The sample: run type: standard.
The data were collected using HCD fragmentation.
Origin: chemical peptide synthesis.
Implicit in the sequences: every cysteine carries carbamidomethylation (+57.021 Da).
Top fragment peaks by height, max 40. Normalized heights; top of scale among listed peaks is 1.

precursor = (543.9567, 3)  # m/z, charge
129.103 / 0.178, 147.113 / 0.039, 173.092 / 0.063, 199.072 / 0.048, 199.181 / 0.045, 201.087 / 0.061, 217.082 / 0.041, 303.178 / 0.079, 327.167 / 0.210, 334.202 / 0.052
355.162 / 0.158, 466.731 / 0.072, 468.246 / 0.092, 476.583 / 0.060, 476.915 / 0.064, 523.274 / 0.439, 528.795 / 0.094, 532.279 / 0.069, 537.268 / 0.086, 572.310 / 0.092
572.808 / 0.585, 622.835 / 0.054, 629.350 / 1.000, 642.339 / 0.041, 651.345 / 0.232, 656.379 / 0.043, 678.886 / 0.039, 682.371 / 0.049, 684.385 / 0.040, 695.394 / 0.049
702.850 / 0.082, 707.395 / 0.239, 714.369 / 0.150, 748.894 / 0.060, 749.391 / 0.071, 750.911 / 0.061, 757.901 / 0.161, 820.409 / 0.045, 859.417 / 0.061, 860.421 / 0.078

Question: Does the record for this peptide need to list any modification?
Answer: Negative.

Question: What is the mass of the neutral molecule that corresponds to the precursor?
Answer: 1628.848 Da, from (m/z − 1.00728) × 3.

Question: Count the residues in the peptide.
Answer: The peptide is 15 residues long.

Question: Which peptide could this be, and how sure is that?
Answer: ESGVLVLREQTDAGR (near certain, 99%)

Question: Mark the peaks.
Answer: 629.350 (y11^2) | 572.808 (y10^2) | 523.274 (y9^2) | 707.395 (y13^2) | 355.162 (b4-18) | 468.246 (b5-18) | 303.178 (y3) | 466.731 (y8^2) | 750.911 (y14^2) | 199.072 (b2-18) | 217.082 (b2) | 678.886 (y12^2)